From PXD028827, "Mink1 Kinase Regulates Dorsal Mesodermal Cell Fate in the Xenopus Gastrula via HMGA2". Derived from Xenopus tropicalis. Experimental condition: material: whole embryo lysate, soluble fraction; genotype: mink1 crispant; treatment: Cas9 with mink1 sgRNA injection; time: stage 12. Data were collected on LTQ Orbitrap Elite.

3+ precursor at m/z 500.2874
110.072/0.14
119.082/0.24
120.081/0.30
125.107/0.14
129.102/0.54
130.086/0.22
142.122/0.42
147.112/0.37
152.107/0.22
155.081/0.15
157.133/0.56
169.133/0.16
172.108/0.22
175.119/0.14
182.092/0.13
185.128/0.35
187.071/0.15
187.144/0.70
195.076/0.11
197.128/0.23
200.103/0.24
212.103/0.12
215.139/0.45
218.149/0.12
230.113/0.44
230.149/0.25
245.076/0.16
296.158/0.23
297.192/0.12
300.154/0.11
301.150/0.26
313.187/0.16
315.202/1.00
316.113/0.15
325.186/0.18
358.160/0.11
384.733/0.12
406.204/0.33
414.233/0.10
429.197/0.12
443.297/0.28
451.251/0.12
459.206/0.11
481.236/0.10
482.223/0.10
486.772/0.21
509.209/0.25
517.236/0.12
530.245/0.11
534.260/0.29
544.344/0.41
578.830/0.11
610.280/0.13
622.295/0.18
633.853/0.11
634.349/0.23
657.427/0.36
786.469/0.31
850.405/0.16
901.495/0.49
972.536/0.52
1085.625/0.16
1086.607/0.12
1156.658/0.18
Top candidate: LTQALADQ[Deamidated]LTKPAK
Confidence in the match: 99%
Alternatives: none
Precursor error: +0.1 ppm | Measured neutral mass: 1497.840 Da | Order not fixed by the main ion series: L1-T2
Marked peaks: 129.102 is y1-H2O | 130.086 is y1-NH3 | 147.112 is y1 | 157.133 is int AL-CO | 172.108 is int QA-CO | 185.128 is int AL | 187.071 is int AD | 187.144 is a2 | 197.128 is b2-H2O | 200.103 is int QA | 212.103 is int TQ-H2O | 215.139 is b2 | 218.149 is y2 | 230.113 is int TQ | 230.149 is int TK | 245.076 is int DQ[Deamidated] | 297.192 is y3-H2O | 300.154 is int LAD | 301.150 is int TQA | 313.187 is int QAL | 315.202 is y3 | 316.113 is int ADQ[Deamidated] | 325.186 is b3-H2O | 358.160 is int DQ[Deamidated]L | 384.733 is y7-H2O 2+ | 414.233 is b4 | 429.197 is int LADQ[Deamidated] | 443.297 is y4 | 451.251 is y8 2+ | 459.206 is int DQ[Deamidated]LT | 486.772 is y9 2+ | 544.344 is y5 | 578.830 is y11 2+ | 633.853 is y12-H2O 2+ | 634.349 is y12-NH3 2+ | 657.427 is y6 | 786.469 is y7 | 901.495 is y8 | 972.536 is y9 | 1085.625 is y10 | 1156.658 is y11